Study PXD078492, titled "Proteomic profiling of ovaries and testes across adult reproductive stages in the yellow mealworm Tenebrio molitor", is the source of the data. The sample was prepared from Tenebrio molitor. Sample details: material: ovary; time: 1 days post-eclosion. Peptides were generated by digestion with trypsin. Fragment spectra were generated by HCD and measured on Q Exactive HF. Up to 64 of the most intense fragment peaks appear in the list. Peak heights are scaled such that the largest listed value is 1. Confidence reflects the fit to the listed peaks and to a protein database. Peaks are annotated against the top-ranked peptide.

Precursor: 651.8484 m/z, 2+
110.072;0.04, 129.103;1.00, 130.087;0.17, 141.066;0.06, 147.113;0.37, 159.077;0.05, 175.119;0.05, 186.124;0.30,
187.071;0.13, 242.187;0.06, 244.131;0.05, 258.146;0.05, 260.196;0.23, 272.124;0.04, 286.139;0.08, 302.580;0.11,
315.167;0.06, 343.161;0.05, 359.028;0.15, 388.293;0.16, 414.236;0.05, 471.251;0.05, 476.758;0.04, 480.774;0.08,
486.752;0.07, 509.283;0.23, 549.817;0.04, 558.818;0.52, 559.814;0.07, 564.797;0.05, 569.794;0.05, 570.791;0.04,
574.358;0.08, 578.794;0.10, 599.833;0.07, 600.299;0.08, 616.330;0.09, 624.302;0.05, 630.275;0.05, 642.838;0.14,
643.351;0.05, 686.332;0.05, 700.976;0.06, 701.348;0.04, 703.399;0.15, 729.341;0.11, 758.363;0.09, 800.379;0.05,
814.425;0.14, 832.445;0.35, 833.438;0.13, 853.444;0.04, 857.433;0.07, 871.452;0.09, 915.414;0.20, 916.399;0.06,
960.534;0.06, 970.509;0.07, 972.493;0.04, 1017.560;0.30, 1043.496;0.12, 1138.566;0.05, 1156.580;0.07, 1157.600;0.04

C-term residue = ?
It is lysine (K).

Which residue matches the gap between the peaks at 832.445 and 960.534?
The difference is 128.089, which corresponds to lysine (K), residue mass 128.095.

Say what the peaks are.
ion	m/z
y1-H2O	129.103
y1-NH3	130.087
y1	147.113
a2	159.077
int(GK)	186.124
b2	187.071
y2-H2O	242.187
int(DK)	244.131
a3	258.146
y2	260.196
int(DVG)	272.124
b3	286.139
a4	315.167
b4	343.161
y3	388.293
int(VGKE)	414.236
b5	471.251
y8 2+	480.774
y9 2+	509.283
y10-H2O 2+	549.817
y10 2+	558.818
b11-H2O 2+	569.794
y5	574.358
b11 2+	578.794
b6	600.299
y11 2+	616.330
precursor-H2O 2+	642.838
a7	701.348
y6	703.399
b7	729.341
b8	800.379
y7-H2O	814.425
y7	832.445
b9	915.414
y8	960.534
y9	1017.560
b10	1043.496
b11-H2O	1138.566
b11	1156.580

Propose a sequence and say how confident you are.
ADVGKEEADKLK - 99%

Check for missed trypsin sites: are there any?
2 found, after K5 and K10.